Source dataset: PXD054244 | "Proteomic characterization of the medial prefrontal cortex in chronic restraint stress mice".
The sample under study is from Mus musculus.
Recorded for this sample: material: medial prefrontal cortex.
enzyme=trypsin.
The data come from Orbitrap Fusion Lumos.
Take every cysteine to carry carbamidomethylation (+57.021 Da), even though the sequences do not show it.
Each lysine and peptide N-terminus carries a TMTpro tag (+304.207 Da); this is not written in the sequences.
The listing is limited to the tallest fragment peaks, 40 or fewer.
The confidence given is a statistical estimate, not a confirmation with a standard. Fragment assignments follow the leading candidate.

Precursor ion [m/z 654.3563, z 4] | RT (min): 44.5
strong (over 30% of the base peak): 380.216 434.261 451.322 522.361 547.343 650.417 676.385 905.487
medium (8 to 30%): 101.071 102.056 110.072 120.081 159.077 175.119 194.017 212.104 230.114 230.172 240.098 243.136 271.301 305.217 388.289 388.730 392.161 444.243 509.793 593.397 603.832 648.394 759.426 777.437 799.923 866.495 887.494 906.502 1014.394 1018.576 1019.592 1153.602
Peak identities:
- 101.071: immonium Q
- 102.056: immonium E
- 159.077: int(TG)
- 212.104: int(TQ-H2O)
- 230.114: int(TQ)
- 243.136: int(LE)
- 305.217: tag ion
- 434.261: b1
- 451.322: y1
- 522.361: y2
- 547.343: b2
- 593.397: y3
- 648.394: a3
- 650.417: y4
- 676.385: b3
- 759.426: b4-H2O
- 777.437: b4
- 866.495: y6
- 887.494: b5-H2O
- 905.487: b5
- 1018.576: b6
Plausible peptides:
#1 ELETQLLEQCTVDTGAAK (99%)
Chemical formula: C99[13C]14H190N24[15N]4O39S
Intensity explained: 72%
Backbone bonds with an ion: 11 of 17
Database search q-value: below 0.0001
Source protein: Actin-related protein 10 (Actr10, Q9QZB7)
Observed mass: 2613.396 Da